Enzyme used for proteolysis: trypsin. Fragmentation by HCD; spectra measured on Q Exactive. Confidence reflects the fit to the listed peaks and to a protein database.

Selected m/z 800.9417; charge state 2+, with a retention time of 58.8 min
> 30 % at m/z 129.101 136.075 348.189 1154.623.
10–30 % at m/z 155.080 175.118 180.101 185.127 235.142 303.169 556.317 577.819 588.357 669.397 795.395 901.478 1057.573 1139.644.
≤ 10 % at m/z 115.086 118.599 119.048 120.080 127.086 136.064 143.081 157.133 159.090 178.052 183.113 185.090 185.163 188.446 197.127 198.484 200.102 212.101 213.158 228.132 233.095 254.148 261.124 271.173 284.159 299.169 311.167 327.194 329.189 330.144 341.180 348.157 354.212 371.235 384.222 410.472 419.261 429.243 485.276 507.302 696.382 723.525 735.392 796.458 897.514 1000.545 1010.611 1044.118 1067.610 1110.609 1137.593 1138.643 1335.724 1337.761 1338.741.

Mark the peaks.
- internal PG-CO, 127.086
- Y immonium, 136.075
- internal PG, 155.080
- a2, 157.133
- W immonium, 159.090
- y1, 175.118
- b2, 185.127
- internal VP, 197.127
- internal VPG, 254.148
- internal PDK, 341.180
- b3, 348.189
- b4-H2O, 429.243
- y10^2, 577.819
- y4, 588.357
- y13-H2O^2, 735.392
- y7, 901.478
- y8, 1000.545
- y9, 1057.573
- y10-NH3, 1137.593
- y10, 1154.623

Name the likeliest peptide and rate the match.
LAYVPGVTPDKWVR
Confidence in the match: very high
Next best: none found